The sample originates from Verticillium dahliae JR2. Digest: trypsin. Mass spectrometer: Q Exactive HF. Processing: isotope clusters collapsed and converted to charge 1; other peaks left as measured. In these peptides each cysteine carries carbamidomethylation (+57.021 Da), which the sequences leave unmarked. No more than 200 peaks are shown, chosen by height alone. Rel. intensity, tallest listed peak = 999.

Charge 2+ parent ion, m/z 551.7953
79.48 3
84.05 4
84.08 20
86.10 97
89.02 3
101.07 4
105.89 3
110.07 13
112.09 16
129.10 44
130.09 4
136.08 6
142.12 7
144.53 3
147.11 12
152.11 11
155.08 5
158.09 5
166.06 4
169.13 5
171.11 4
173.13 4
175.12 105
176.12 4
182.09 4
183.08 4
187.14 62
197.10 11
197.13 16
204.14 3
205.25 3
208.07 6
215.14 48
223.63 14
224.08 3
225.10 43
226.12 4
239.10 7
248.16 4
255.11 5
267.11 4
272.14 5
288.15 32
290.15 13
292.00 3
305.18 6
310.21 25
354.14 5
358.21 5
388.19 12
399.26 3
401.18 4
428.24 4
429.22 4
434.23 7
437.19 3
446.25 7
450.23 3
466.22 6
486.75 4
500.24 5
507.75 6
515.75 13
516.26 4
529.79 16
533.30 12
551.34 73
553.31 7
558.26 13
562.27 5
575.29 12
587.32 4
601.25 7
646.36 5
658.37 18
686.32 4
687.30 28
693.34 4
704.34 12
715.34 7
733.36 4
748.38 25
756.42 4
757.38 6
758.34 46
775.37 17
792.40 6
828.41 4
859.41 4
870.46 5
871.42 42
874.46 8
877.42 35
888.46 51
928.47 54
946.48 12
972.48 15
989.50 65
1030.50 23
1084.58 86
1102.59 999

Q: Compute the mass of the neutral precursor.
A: That works out to 1101.576 Da: (m/z − 1.00728) × 2.

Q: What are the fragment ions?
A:
| m/z | ion |
|---|---|
| 175.12 | y1 |
| 290.15 | y2 |
| 575.29 | y4 |
| 288.15 | y4²⁺ |
| 704.34 | y5 |
| 775.37 | y6 |
| 388.19 | y6²⁺ |
| 888.46 | y7 |
| 989.50 | y8 |
| 215.14 | b2 |
| 399.26 | b4 |
| 928.47 | b8 |
| 158.09 | y1-NH3 |
| 272.14 | y2-H2O |
| 428.24 | y3-H2O |
| 429.22 | y3-NH3 |
| 558.26 | y4-NH3 |
| 686.32 | y5-H2O |
| 687.30 | y5-NH3 |
| 758.34 | y6-NH3 |
| 871.42 | y7-NH3 |
| 972.48 | y8-NH3 |
| 486.75 | y8-NH3²⁺ |
| 197.13 | b2-H2O |
| 310.21 | b3-H2O |
| 187.14 | a2 |
| 1102.59 | precursor |
| 401.18 | ERD internal |
| 84.05 | E-H2O immonium |
| 86.10 | L/I immonium |
| 112.09 | R-NH3 immonium |
| 176.12 | y1+i |

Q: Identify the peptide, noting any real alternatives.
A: {"LTIAEERDR": 0.99}

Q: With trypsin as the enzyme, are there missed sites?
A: 1, after R7.

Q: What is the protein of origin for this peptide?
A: Myb-like domain-containing protein (VDGE_02544, A0A444RUF7), residues 771 to 779 (other genes whose proteins hold it: 1).